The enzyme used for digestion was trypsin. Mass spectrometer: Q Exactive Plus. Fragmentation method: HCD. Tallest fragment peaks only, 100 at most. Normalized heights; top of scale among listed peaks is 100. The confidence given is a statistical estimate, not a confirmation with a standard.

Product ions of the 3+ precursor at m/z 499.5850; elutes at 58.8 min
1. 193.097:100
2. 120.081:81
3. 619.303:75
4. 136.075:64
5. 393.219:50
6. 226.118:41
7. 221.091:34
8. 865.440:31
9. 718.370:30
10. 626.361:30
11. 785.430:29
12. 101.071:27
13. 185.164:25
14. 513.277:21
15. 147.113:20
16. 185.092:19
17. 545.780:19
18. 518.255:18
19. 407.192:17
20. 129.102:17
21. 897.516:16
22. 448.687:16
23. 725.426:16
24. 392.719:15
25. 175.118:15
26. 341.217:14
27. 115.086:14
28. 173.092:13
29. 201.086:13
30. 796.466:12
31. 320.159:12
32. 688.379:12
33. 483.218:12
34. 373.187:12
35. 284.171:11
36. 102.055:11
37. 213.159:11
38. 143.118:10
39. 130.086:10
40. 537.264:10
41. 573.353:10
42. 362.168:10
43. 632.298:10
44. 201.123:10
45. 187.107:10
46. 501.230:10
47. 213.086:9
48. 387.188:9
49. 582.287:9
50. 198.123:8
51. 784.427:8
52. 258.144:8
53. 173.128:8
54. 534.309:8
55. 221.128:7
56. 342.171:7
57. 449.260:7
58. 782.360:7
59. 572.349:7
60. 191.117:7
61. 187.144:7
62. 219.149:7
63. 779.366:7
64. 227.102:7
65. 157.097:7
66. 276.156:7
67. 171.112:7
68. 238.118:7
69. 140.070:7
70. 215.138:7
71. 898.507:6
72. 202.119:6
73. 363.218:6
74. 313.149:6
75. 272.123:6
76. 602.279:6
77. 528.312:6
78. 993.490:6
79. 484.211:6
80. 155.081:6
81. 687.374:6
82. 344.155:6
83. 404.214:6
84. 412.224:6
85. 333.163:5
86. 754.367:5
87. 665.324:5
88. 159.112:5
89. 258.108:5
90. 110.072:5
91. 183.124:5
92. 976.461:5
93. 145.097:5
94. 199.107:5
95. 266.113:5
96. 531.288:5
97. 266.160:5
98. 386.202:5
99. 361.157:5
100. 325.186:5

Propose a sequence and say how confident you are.
GYVSPQFVTNQEK
How sure: 0.99
Next best: none close

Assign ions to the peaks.
101.071 immonium Q, 102.055 immonium E, 120.081 immonium F, 129.102 y1-H2O, 130.086 y1-NH3, 136.075 immonium Y, 147.113 y1, 157.097 internal SP-CO, 159.112 internal VS-CO, 173.128 internal VT-CO, 185.092 internal SP, 187.107 internal VS, 193.097 a2, 198.123 internal PQ-CO, 201.123 internal VT, 221.091 b2, 226.118 internal PQ, 258.108 internal QE, 258.144 y2-H2O, 276.156 y2, 313.149 internal SPQ, 320.159 b3, 344.155 internal TNQ, 373.187 internal PQF, 386.202 y3-H2O, 387.188 y3-NH3, 404.214 y3, 407.192 b4, 501.230 y4-NH3, 518.255 y4, 537.264 y9-NH3^2, 545.780 y9^2, 602.279 y5-NH3, 619.303 y5, 632.298 b6, 718.370 y6, 779.366 b7, 865.440 y7, 976.461 y8-NH3, 993.490 y8
Probably co-isolated: VLPDGVQLR/2 at m/z 498.80, with 175.118 y1, 213.159 b2, 572.349 y5, 687.374 y6, 784.427 y7, 897.516 y8